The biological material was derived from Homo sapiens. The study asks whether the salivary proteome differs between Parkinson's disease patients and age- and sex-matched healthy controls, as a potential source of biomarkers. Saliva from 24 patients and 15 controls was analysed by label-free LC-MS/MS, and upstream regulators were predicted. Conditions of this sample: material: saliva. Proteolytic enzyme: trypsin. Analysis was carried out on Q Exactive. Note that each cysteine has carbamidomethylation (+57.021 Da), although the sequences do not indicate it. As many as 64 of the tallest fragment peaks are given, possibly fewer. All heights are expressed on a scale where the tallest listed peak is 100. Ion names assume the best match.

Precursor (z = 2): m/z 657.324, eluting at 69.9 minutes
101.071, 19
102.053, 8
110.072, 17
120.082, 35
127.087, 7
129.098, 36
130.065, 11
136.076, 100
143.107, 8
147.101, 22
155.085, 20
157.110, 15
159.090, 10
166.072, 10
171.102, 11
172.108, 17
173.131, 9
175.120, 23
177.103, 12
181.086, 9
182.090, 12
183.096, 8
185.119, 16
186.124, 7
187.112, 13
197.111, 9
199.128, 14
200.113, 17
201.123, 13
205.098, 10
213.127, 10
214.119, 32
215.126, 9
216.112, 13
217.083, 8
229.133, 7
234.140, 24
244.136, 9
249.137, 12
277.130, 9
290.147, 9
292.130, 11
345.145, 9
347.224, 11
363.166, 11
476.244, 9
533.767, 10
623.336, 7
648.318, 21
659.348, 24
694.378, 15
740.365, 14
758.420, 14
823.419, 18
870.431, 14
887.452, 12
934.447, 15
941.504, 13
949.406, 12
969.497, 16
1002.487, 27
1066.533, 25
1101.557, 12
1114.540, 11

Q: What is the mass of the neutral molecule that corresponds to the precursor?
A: The value is 1312.633 Da, the product of (m/z − 1.00728) and 2.

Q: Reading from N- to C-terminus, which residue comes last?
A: K, lysine.

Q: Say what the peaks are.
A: 101.07 -> a(1), 120.08 -> Imm-F, 136.08 -> Imm-Y, 172.11 -> a(2), 182.09 -> b(2)-H2O, 234.14 -> y(2), 347.22 -> y(3), 363.17 -> b(3), 476.24 -> y(8)^2+, 623.34 -> y(5), 648.32 -> precursor-H2O^2+, 694.38 -> y(6), 823.42 -> y(7), 934.45 -> y(8)-NH3, 949.41 -> b(8)-H2O, 1114.54 -> y(9)

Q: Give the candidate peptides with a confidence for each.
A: QAYQEAFEISK
Match confidence: 99%
Lower-ranked matches: -

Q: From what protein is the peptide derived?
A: 14-3-3 protein beta/alpha (YWHAB, P31946), residues 149 to 159; the same sequence is also encoded elsewhere (other genes: 1).

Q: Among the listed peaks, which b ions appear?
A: b3.